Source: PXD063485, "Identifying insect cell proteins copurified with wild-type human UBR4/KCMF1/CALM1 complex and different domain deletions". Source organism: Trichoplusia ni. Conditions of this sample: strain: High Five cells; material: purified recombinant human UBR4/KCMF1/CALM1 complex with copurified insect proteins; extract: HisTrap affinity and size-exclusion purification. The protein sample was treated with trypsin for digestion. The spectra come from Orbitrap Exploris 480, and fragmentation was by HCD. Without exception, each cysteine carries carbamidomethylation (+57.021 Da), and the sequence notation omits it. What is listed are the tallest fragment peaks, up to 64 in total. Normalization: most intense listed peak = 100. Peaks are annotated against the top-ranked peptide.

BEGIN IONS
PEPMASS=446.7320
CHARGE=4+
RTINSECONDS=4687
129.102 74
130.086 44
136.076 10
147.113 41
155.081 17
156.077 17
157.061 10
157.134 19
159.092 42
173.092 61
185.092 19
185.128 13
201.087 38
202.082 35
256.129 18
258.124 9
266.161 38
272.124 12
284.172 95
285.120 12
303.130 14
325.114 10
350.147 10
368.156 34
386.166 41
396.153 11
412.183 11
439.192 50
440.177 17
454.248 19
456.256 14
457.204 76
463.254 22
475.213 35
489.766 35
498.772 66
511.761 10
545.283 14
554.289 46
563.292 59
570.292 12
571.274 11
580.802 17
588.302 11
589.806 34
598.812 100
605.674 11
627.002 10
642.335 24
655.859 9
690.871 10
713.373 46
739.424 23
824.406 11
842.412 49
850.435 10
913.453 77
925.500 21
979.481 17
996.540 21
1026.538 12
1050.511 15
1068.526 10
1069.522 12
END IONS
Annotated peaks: 147.113 [y1+]; 284.172 [y2+]; 739.424 [y6+]; 925.500 [y7+]; 463.254 [y7++]; 996.540 [y8+]; 498.772 [y8++]; 563.292 [y9++]; 598.812 [y10++]; 690.871 [y12++]; 202.082 [b2+]; 303.130 [b3+]; 475.213 [b5+]; 588.302 [b6+]; 129.102 [y1-H2O+]; 130.086 [y1-NH3+]; 266.161 [y2-H2O+]; 454.248 [y7-H2O++]; 489.766 [y8-H2O++]; 554.289 [y9-H2O++]; 589.806 [y10-H2O++]; 285.120 [b3-H2O+]; 386.166 [b4-H2O+]; 457.204 [b5-H2O+]; 570.292 [b6-H2O+]; 571.274 [b6-NH3+]; 155.081 [int(TA-H2O)]; 157.134 [int(AI-CO)]; 173.092 [int(TA)]; 185.128 [int(AI)]; 201.087 [int(AE)]; 258.124 [int(AW)]; 272.124 [int(AEA)]; 456.256 [int(ARLD)]; 159.092 [immonium W]
Candidates:
* SNTTAIAEAWARLDHK | 99%
Modifications: none
Chemical formula: C77H122N24O25
Monoisotopic mass: 1782.9013 Da
Bonds covered: 11 of 15
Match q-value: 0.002
Observed mass: 1782.899 Da
Cleavage: one end was not made by the enzyme
Stretches of unproven order: S1-N2, A11-D14